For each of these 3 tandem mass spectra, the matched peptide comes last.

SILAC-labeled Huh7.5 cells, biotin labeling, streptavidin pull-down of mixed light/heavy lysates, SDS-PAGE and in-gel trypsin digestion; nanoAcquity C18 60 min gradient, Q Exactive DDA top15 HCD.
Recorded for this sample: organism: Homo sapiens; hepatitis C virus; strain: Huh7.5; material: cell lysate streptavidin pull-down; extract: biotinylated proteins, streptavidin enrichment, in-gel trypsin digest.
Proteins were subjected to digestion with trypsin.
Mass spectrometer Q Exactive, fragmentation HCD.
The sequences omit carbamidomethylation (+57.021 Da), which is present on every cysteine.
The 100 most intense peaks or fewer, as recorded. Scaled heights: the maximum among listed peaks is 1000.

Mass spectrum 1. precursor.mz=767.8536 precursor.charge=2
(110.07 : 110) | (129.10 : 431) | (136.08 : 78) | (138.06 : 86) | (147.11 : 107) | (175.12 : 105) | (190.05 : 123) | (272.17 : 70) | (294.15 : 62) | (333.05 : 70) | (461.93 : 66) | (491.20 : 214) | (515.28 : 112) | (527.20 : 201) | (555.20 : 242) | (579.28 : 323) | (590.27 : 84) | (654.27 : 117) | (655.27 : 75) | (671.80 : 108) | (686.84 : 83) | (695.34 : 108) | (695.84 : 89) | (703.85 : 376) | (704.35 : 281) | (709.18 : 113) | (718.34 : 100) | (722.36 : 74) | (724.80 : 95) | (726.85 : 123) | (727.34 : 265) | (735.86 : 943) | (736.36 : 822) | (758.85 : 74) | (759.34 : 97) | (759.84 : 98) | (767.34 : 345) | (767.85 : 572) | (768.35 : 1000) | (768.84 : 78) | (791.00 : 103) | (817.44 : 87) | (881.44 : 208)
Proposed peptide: (+42.01)-M(+15.99)NNHVSSKPSTM(+15.99)K
Estimated probability: 99%
Alternatives: -
Theoretical neutral mass: 1533.6916 Da
Backbone bonds with an ion: 6 of 12
Precursor neutral mass: 1533.693 Da
Stretches of unproven order: N2-H4, S6-K8, P9-T11
Fragment assignments: immonium H 110.07, y1-H2O 129.10, y1 147.11, b1 190.05, y2 294.15, b4-CH4SO 491.20, y5-CH4SO 515.28, a4 527.20, b4 555.20, y5 579.28, b5-CH4SO 590.27, b5 654.27, b5 13C 655.27, precursor-CH4SO^2 735.86, precursor-CH4SO^2 13C 736.36, precursor-H2O^2 758.85, precursor-NH3^2 759.34, precursor-NH3^2 13C 759.84, y8-CH4SO 817.44, y8 881.44

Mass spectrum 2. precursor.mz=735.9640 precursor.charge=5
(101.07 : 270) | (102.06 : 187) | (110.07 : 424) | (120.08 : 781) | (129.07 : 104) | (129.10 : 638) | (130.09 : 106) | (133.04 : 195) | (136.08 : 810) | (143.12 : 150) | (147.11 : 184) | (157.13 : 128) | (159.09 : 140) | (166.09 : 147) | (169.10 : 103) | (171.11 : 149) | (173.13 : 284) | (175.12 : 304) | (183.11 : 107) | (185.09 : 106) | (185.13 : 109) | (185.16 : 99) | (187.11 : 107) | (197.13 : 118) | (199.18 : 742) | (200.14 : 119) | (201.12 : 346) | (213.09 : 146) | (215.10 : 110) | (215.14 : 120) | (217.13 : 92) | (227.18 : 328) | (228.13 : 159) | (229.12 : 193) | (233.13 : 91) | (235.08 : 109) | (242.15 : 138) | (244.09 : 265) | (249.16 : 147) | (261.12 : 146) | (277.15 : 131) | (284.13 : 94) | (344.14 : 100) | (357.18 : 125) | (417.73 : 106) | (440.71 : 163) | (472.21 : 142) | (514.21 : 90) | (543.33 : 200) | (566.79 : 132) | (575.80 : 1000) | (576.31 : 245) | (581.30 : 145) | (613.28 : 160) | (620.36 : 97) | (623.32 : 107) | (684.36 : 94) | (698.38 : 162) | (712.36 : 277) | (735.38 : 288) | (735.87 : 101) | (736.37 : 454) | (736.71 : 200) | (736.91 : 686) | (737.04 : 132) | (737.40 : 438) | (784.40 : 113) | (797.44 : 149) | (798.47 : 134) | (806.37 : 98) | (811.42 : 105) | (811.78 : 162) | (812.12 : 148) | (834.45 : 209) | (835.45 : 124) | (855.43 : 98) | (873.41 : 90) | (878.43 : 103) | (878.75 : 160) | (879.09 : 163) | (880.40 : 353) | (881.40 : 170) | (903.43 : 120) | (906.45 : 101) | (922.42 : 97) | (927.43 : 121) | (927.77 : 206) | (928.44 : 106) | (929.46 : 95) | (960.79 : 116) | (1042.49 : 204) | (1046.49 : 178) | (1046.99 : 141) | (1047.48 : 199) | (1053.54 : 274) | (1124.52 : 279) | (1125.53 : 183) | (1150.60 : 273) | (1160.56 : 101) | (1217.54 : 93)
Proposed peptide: ILGADLDVVM(+15.99)SLNNLDEESNKKHPFPCPTSYR
Estimated probability: 90%
Alternatives: -
Theoretical neutral mass: 3674.7709 Da
Backbone bonds with an ion: 10 of 31
Precursor neutral mass: 3674.784 Da
Stretches of unproven order: G3-D7, S11-L15, D16-H23, P24-F25, P26-C27, P28-Y31
Fragment assignments: immonium E 102.06, immonium H 110.07, immonium F 120.08, immonium C(cam) 133.04, immonium Y 136.08, y1 175.12, a2 199.18, b2 227.18, internal-LGA 242.15, internal-GAD 244.09, internal-DLD 344.14, internal-LGAD 357.18, internal-NLDE 472.21, y5 623.32, b7 698.38, b8 797.44, y22^3 878.43, y7 880.40, y7 13C 881.40, y23^3 927.43, y23^3 13C 927.77, y17^2 1046.49, y17^2 13C 1046.99, y9 1124.52, y9 13C 1125.53

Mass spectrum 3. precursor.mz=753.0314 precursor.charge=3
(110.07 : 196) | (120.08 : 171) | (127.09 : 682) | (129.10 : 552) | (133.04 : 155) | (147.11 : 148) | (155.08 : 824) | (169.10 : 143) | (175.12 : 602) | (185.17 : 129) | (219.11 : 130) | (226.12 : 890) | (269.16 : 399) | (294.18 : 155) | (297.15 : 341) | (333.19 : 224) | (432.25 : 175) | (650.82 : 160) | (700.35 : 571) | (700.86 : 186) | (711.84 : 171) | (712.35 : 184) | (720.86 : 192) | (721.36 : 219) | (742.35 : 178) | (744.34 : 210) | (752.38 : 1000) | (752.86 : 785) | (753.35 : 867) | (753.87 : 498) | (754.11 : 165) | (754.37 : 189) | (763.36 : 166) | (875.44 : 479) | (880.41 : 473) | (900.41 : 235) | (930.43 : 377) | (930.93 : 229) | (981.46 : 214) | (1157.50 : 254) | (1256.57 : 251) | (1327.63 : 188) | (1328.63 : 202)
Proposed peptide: GPAATTSSTGVAVGAEHGEDSLSR
Estimated probability: 90%
Alternatives: -
Theoretical neutral mass: 2256.0618 Da
Backbone bonds with an ion: 11 of 23
Precursor neutral mass: 2256.072 Da
Stretches of unproven order: G1-P2, T6-T9, G10-V11, G14-E16, G18-S23
Fragment assignments: immonium H 110.07, a2 127.09, b2 155.08, internal-PA 169.10, y1 175.12, b3 226.12, a4 269.16, b4 297.15, y15^2 742.35, y7 763.36, y8 900.41, y19^2 930.43, y19^2 13C 930.93, y11 1157.50, y12 1256.57, y13 1327.63, y13 13C 1328.63